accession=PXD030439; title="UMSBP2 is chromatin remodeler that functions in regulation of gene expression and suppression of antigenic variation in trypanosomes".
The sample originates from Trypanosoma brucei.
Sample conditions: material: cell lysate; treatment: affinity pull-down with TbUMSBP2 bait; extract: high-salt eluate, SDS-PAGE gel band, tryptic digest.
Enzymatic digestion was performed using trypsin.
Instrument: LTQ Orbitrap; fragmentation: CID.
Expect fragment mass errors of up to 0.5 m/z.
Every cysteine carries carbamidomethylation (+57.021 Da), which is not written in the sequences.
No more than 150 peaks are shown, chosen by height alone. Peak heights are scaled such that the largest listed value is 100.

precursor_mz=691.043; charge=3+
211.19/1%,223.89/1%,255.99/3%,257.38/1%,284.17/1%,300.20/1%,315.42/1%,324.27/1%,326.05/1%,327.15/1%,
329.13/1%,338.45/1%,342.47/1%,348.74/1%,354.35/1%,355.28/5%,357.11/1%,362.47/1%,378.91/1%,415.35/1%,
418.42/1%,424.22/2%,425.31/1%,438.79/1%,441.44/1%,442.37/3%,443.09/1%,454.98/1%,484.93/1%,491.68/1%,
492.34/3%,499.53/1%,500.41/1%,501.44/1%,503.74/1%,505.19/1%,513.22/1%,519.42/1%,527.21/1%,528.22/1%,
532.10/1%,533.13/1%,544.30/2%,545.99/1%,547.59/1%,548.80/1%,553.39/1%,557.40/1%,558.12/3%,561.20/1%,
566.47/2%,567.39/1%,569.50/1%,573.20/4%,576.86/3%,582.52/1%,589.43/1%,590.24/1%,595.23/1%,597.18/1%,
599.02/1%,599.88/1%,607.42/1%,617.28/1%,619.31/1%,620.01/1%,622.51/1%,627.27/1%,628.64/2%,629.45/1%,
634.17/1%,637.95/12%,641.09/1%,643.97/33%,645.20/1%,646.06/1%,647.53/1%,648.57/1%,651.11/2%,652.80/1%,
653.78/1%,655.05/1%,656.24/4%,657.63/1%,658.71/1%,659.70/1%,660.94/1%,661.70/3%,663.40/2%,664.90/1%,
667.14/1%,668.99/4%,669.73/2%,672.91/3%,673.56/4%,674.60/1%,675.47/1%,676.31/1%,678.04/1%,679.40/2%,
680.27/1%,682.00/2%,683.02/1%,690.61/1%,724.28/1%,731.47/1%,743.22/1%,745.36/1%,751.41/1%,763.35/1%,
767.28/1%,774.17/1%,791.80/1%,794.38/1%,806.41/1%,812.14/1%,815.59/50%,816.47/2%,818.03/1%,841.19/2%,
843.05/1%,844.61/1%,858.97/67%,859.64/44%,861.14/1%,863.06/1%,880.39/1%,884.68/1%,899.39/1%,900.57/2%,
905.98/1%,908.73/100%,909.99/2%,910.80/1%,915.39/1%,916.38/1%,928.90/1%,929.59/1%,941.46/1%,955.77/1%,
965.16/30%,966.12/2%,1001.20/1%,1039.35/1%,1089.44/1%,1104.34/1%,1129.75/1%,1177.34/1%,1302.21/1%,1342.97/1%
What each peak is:
815.59,y18^2
858.97,y19^2
573.20,y19^3
908.73,y20^2
965.16,y21^2
643.97,y21^3
255.99,b3
355.28,b4
442.37,b5
656.24,b15^2
637.95,y21-H2O^3
424.22,b5-H2O
425.31,b5-H2O iso1
Best candidate: AAIVSPAAATAGTEVVSKGDGAK (very likely)
Modified residues: none | Explained intensity: 65% | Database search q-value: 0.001